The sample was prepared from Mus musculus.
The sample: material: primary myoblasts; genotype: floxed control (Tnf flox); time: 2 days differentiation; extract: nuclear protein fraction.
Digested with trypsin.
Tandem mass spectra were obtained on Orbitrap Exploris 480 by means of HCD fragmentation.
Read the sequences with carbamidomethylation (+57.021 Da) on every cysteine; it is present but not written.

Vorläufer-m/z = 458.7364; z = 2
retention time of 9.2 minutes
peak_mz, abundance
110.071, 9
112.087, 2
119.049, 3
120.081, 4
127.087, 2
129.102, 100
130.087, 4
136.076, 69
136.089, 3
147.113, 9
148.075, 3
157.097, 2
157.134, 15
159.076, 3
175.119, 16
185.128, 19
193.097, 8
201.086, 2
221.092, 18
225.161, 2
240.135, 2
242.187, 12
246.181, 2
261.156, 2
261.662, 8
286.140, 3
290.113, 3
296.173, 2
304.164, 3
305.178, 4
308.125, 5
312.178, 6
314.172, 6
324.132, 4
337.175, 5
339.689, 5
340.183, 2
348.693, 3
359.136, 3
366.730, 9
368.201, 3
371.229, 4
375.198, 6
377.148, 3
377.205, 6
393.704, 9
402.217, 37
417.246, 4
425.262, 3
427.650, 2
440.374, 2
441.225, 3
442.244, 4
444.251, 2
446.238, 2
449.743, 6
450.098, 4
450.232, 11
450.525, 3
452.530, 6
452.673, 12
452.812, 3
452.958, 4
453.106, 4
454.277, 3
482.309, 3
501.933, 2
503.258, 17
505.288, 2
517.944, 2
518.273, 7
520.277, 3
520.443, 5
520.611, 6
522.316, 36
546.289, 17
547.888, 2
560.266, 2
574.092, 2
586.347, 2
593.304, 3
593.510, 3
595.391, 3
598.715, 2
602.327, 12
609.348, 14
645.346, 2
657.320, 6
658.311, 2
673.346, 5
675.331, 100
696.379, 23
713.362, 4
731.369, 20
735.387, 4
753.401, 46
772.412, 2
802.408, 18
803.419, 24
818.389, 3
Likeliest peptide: YGSSPLHR (firm, 99%)
Modified residues: none
Molecular formula: C40H61N13O12
Theoretical neutral mass: 915.4563 Da
Precursor mass error: +2.2 ppm
Bonds covered: 7 of 7
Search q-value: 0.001
Source protein: Polypyrimidine tract-binding protein 1 (Ptbp1, P17225)
Location: 454-461
Observed mass: 915.458 Da
Residues the ladder does not order: none
Marked peaks:
ion	m/z
Imm-H	110.071
Imm-R-17	112.087
Imm-Y	136.076
y1	175.119
a2	193.097
b2	221.092
y4^2	261.662
b3-18	290.113
y5-18^2	296.173
y5^2	305.178
b3	308.125
y2	312.178
y6-18^2	339.689
y6-17^2	340.183
y6^2	348.693
y7-18^2	368.201
b4-18	377.148
y7^2	377.205
y3	425.262
y4-17	505.288
y4	522.316
y5	609.348
y6	696.379
y7-18	735.387
y7	753.401